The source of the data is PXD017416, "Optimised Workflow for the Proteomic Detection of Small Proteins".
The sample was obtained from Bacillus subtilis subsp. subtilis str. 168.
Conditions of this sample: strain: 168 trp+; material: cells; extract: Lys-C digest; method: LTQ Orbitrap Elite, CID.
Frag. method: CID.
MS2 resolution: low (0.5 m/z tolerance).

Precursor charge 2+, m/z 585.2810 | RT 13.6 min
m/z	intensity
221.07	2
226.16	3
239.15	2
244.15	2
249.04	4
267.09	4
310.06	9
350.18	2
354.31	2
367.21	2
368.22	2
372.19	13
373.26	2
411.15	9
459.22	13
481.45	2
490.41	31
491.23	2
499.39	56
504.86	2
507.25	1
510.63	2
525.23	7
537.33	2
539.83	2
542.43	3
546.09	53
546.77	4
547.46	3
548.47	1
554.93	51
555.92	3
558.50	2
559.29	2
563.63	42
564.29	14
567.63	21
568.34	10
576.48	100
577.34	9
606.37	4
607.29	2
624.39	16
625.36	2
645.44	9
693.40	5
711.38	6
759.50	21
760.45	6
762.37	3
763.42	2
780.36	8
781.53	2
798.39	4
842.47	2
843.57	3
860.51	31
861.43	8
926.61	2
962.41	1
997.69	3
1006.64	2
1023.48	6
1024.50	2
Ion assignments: 310.06: b2, 372.19: y3, 373.26: y3 13C, 411.15: b3, 459.22: y4, 490.41: y9-H2O^2, 499.39: y9^2, 525.23: b4, 546.09: y5, 576.48: parent-H2O^2, 606.37: b5-H2O, 624.39: b5, 625.36: b5 13C, 645.44: y6, 693.40: b6-H2O, 711.38: b6, 759.50: y7, 760.45: y7 13C, 780.36: b7-H2O, 781.53: b7-H2O 13C, 798.39: b7, 842.47: y8-H2O, 843.57: y8-NH3, 860.51: y8, 861.43: y8 13C, 997.69: y9, 1023.48: b9, 1024.50: b9 13C
Putative peptide: (carb)-EHTNVSSPQK 85%
Formula: C47H76N16O19 | Monoisotopic mass: 1168.5473 Da | Explained intensity: 67% | Cleavages seen: 8 of 9 | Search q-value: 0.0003 | Source protein: Small ribosomal subunit protein uS12 (rpsL, P21472) | Location: 34-43 | Measured neutral mass: 1168.547 Da | Order taken from the database: P8-Q9